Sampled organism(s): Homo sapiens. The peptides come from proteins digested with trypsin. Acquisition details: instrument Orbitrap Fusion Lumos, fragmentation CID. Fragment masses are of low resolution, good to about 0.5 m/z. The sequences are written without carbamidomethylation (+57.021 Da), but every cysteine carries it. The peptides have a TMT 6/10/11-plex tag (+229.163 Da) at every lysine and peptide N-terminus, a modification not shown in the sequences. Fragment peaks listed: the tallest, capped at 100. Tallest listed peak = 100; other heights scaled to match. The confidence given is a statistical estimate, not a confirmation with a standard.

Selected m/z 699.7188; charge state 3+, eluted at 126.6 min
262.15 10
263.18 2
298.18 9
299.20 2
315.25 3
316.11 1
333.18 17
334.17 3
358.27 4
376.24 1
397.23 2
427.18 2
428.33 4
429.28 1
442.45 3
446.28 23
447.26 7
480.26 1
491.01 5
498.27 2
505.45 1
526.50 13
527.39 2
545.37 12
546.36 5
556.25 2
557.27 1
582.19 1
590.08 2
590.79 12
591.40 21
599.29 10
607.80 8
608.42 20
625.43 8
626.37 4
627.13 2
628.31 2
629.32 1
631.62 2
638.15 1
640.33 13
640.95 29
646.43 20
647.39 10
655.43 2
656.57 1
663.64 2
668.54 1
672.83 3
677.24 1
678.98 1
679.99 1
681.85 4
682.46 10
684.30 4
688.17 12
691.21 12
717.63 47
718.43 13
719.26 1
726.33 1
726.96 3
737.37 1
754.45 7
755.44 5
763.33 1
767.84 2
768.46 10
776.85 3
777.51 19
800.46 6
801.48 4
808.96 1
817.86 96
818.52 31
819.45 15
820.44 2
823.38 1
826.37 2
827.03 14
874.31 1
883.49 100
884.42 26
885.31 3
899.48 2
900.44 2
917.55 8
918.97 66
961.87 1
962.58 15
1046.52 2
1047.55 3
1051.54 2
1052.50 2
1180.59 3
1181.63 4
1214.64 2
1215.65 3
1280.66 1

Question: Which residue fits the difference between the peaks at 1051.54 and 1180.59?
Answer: Subtraction gives 129.05, which matches the residue mass of glutamate (E) (129.04).

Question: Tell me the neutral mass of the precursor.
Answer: Subtract 1.00728 from the m/z and multiply the result by 3: 2096.135 Da.

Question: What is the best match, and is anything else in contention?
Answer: {"QPAVEEPAEVTATVLASR": "99%"}

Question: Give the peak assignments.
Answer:
m/z 262.15: y2
m/z 333.18: y3
m/z 446.28: y4
m/z 545.37: y5
m/z 646.43: y6
m/z 818.52: y8
m/z 917.55: y9
m/z 1046.52: y10
m/z 607.80: y12^2
m/z 358.27: b1
m/z 625.43: b4
m/z 754.45: b5
m/z 883.49: b6
m/z 1051.54: b8
m/z 1180.59: b9
m/z 590.79: b9^2
m/z 640.33: b10^2
m/z 691.21: b11^2
m/z 918.97: b16^2
m/z 315.25: y3-18
m/z 428.33: y4-18
m/z 628.31: y6-18
m/z 800.46: y8-18
m/z 681.85: b11-18^2
m/z 526.50: b3 or b8^2
m/z 717.63: b12-18^2 or y7
m/z 429.28: y4-18 isotope
m/z 447.26: y4 isotope
m/z 546.36: y5 isotope
m/z 626.37: b4 isotope
m/z 647.39: y6 isotope
m/z 755.44: b5 isotope
m/z 819.45: y8 isotope
m/z 884.42: b6 isotope